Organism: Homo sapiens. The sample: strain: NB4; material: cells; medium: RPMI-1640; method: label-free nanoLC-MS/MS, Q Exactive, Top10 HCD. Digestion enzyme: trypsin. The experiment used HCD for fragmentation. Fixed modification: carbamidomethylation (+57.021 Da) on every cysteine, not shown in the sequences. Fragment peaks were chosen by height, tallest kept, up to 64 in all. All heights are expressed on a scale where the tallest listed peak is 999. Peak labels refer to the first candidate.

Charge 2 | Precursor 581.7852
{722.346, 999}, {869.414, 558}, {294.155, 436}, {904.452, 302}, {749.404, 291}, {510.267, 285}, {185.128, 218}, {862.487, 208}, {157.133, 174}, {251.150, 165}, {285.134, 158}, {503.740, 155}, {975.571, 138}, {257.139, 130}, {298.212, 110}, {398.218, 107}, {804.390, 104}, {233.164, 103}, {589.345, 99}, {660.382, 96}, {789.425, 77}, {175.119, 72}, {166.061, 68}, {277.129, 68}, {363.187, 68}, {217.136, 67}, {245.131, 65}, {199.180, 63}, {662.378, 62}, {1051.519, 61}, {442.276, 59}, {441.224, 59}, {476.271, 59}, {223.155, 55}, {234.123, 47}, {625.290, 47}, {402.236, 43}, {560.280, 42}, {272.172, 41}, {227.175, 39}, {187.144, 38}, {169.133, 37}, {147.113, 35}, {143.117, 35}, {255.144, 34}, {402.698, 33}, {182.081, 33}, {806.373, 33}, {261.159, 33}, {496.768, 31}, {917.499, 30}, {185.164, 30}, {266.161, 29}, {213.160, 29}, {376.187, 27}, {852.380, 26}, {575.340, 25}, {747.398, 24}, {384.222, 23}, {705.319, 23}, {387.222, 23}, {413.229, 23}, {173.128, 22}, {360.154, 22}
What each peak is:
y(1): 175.119
HF-28 internal: 257.139
a(2): 266.161
HF internal: 285.134
b(2): 294.155
FPD internal: 360.154
a(3): 413.229
b(3): 441.224
y(8)^2: 503.740
y(4): 510.267
y(5): 625.290
y(6)-17: 705.319
y(6): 722.346
y(7)-17: 852.380
y(7): 869.414
Interpretation: [Carbamyl]-IHFPDFSTR [99%]
PTMs: carbamylation on the N-terminus | Monoisotopic mass: 1161.5567 Da | Share of listed intensity explained: 45% | Bond coverage: 6 of 8 | Protein: Polycomb protein EED (EED, O75530) | Taxon: Homo sapiens | Neutral mass: 1161.556 Da | Order not fixed by the main ion series: F6-T8
Further peaks fit a co-eluting peptide: ALLLSSVLSEK/2 at m/z 580.35, with y(1) 147.113, b(2) 185.128, b(3) 298.212, y(3) 363.187, y(4) 476.271, y(5) 575.340, y(7) 749.404, y(8) 862.487, y(9) 975.571